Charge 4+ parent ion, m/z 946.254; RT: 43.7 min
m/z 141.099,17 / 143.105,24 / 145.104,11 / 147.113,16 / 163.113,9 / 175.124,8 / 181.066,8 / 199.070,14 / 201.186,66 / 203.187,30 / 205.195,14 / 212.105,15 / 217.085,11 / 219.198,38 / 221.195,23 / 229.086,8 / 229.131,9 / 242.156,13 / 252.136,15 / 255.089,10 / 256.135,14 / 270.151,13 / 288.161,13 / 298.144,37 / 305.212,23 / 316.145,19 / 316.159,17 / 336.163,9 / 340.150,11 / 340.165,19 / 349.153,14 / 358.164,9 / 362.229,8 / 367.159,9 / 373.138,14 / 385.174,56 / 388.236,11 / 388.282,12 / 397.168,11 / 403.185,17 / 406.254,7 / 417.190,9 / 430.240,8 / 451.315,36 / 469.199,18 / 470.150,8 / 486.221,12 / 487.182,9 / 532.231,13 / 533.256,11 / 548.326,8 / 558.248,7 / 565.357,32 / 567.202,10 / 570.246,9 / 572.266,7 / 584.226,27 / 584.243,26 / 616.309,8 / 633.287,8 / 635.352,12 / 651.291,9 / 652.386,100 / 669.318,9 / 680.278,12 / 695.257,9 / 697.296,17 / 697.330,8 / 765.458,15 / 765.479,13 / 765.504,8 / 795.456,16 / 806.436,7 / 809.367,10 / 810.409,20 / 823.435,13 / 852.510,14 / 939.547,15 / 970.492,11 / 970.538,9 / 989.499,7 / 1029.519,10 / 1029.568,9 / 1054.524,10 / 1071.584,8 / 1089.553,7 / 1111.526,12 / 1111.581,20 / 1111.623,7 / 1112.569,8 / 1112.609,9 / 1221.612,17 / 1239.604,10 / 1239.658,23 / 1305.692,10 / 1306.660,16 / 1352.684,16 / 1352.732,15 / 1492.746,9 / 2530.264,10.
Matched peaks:
451.315  y1 +K[+304.2054]
565.357  y2 +N
652.386  y3 +S
765.479  y4 +I
852.510  y5 +S
939.547  y6 +S
1111.581  y8 +GD
1239.658  y9 +Q
1352.732  y10 +L
217.085  b2 +[+42.0106]-SS
316.145  b3 +V
403.185  b4 +S
651.291  b6 +FT
548.326  y2-NH3
199.070  b2-H2O
298.144  b3-H2O
385.174  b4-H2O
532.231  b5-H2O
633.287  b6-H2O
288.161  a3
340.150  EDL-H2O internal
358.164  EDL internal
373.138  QED internal
486.221  QEDL internal
487.182  NQED internal
305.212  tag ion
Call: [+42.0106]-SSVSFTFNK[+304.2054]FEPNQEDLILQGDSSISNK[+304.2054]
Posterior probability: 90%
Formula: C153[13C]14H261N41[15N]2O56
Monoisotopic mass: 3780.9308 Da
Explained intensity: 36%
Measured neutral mass: 3780.987 Da

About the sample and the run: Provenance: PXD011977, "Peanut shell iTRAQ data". The sample was obtained from Arachis hypogaea. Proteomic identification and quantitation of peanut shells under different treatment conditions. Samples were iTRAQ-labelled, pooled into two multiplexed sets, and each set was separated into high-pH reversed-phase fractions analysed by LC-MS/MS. Experimental condition: run type: fraction series; material: shell; extract: high-pH reversed-phase peptide fraction; itraq channels: mixed treatment conditions. Enzyme: trypsin. Spectra from TripleTOF 5600.